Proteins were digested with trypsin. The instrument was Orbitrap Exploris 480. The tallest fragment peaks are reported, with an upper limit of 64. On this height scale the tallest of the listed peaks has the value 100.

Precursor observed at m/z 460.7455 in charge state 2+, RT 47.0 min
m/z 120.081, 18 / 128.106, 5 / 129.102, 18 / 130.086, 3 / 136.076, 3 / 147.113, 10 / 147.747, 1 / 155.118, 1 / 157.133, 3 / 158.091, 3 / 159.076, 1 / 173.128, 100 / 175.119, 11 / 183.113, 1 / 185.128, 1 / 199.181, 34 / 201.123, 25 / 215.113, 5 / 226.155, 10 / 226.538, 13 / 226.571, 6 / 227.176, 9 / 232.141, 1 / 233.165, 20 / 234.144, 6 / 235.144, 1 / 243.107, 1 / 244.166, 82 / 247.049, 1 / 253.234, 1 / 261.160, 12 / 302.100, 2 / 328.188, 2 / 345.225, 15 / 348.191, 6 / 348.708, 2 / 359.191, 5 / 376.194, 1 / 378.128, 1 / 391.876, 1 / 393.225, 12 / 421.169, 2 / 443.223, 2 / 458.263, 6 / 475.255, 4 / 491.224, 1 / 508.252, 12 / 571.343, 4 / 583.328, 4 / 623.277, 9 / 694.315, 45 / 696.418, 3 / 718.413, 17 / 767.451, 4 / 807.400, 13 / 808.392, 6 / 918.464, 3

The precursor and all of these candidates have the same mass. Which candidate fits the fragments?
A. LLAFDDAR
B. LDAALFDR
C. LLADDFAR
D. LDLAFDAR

Answer: C (LLADDFAR).

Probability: 0.99
Fragment ions: 175.119 y1; 393.225 y3; 508.252 y4; 623.277 y5; 694.315 y6; 807.400 y7; 227.176 b2; 158.091 y1-NH3; 376.194 y3-NH3; 491.224 y4-NH3; 199.181 a2; 302.100 int(ADD); 378.128 int(DDF); 120.081 immonium F